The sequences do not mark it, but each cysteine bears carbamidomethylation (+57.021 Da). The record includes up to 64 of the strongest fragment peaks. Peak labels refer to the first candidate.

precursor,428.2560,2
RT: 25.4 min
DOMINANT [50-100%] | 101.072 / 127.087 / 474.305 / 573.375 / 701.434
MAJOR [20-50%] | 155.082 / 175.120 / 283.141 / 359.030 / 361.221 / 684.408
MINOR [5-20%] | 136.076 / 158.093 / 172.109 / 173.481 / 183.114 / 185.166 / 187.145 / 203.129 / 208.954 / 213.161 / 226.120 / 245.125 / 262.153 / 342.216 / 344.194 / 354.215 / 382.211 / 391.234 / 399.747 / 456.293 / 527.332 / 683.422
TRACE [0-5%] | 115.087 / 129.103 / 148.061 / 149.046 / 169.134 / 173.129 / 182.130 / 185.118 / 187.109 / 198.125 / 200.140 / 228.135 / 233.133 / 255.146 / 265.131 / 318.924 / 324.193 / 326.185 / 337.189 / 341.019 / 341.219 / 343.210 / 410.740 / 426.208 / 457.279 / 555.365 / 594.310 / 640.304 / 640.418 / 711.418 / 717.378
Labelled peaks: 175.120 is y_1, 262.153 is y_2, 361.221 is y_3, 474.305 is y_4, 573.375 is y_5, 701.434 is y_6, 399.747 is y_7 2+, 155.082 is b_2, 283.141 is b_3, 382.211 is b_4, 158.093 is y_1-NH3, 245.125 is y_2-NH3, 343.210 is y_3-H2O, 344.194 is y_3-NH3, 456.293 is y_4-H2O, 457.279 is y_4-NH3, 555.365 is y_5-H2O, 683.422 is y_6-H2O, 684.408 is y_6-NH3, 342.216 is y_6-H2O 2+, 391.234 is y_7-NH3 2+, 265.131 is b_3-H2O, 127.087 is a_2, 255.146 is a_3, 354.215 is a_4, 185.166 is internal-VI-CO, 187.109 is internal-VS, 198.125 is internal-PQ-CO, 200.140 is internal-QV-CO, 213.161 is internal-VI, 226.120 is internal-PQ, 228.135 is internal-QV, 341.219 is internal-QVI, 101.072 is Imm-Q
Plausible peptides:
1) GPQVIVSR (0.99)
Modified residues: none; Elemental formula: C37H66N12O11; Precursor mass error: +0.1 ppm; Explained intensity: 79%; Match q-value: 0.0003; From protein: Transcription termination/antitermination protein NusA (nusA, Q72EQ9); Protein positions: 195-202; Neutral mass: 854.497 Da

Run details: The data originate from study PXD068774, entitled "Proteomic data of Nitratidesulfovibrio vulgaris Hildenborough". Sample species: Nitratidesulfovibrio vulgaris str. Hildenborough. Cell pellets freeze-thaw lysed, deoxycholate, DTT/IAA, in-solution trypsin digestion, BSA spike, C18 ziptip desalting; nanoLC C18 120-min gradient, Orbitrap Fusion positive mode, CID MS2 in ion trap, label-free. The sample: strain: Hildenborough DSM 644; material: whole cell pellet; treatment: no sulfamethoxazole; dose: 0 µM; medium: hydrogen, acetate, sulfate; time: day 31, late stationary phase; extract: tryptic digest of crude extract. For digestion, trypsin was used. Peptides were fragmented with HCD and the spectra were recorded on Orbitrap Fusion.